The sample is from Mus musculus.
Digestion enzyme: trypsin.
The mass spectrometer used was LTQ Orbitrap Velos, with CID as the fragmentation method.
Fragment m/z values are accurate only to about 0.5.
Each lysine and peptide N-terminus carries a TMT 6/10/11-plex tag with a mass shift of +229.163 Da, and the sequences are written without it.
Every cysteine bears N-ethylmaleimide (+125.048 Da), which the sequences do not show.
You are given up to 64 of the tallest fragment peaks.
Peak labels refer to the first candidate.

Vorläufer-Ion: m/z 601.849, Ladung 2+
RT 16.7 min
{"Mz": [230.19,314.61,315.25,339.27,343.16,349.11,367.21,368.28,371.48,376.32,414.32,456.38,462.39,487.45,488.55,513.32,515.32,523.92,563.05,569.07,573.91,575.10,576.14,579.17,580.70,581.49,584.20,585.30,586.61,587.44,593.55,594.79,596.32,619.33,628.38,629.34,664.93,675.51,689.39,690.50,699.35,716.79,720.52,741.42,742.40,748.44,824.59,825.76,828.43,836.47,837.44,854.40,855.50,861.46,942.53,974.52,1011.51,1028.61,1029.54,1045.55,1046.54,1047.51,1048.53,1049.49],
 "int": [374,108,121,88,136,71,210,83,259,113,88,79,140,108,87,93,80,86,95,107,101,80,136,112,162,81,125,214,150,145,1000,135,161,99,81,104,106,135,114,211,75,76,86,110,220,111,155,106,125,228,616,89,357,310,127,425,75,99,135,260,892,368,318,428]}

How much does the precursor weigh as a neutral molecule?
1201.683 Da, from (m/z − 1.00728) × 2.

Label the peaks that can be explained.
  349.11 y3
  462.39 y4
  689.39 y6
  836.47 y7
  367.21 b1
  628.38 b3
  741.42 b4
  854.40 b5
  1028.61 b7
  837.44 b5-17
  1011.51 b7-17
  339.27 a1

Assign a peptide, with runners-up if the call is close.
HFNLLSSR (prob. 99%)